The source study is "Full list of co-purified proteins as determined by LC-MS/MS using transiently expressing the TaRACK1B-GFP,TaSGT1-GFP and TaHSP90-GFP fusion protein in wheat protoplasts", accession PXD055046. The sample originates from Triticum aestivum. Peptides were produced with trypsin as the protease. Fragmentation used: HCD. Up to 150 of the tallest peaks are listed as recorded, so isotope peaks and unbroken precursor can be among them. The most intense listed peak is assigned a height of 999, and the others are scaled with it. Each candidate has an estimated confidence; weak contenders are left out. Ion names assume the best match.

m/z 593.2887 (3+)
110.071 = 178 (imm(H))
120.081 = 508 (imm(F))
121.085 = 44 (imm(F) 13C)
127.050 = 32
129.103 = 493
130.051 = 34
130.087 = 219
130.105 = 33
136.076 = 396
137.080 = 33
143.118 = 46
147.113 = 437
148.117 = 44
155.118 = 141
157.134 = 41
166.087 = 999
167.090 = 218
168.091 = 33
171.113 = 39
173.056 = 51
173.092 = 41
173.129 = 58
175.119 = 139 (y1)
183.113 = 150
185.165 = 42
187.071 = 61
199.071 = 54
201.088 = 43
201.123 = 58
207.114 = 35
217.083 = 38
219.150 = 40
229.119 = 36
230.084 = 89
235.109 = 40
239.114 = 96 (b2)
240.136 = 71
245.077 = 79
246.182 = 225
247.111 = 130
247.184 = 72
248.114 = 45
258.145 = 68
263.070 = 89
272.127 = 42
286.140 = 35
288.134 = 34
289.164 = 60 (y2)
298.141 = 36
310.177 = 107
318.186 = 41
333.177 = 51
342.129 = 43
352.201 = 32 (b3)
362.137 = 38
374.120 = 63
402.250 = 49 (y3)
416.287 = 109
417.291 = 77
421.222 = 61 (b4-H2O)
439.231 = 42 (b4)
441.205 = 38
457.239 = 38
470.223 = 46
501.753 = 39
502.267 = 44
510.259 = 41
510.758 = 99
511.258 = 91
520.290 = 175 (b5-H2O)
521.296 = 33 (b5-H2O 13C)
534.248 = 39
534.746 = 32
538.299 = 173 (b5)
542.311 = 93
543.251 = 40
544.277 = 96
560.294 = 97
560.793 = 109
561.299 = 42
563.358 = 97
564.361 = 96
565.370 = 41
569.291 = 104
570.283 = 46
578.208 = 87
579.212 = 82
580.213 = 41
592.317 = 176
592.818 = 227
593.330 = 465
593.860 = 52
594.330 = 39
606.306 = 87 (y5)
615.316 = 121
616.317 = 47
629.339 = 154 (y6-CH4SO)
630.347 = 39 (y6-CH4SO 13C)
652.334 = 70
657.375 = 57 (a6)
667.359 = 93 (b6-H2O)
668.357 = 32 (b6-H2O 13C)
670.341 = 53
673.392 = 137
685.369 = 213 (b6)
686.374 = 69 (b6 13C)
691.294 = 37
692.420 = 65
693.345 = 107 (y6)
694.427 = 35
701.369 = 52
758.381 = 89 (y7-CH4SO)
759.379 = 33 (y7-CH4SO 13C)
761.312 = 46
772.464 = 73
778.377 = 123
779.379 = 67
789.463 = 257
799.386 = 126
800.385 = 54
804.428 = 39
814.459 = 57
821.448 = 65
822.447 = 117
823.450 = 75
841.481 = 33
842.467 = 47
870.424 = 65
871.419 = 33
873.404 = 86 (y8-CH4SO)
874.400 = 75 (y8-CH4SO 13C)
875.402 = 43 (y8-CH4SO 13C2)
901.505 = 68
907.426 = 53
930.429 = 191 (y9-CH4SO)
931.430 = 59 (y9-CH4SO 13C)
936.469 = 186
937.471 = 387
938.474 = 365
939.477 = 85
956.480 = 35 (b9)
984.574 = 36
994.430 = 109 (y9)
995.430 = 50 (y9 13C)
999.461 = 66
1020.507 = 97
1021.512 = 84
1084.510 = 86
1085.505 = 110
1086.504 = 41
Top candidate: HTISVFVGDESGM[+15.9949]INR (prob. 0.99)
PTMs: oxidation on M13
Molecular formula: C75H120N22O26S
Calculated mass: 1776.8465 Da
Precursor mass error: -1.2 ppm
Bond coverage: 12 of 15
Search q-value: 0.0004
Likely co-fragmented peptide: EGVEVGQLVEK, 2+, precursor 593.82. Ions: y1 147.113, b2 187.071, b3 286.140, y6 673.392, y7 772.464, y8 901.505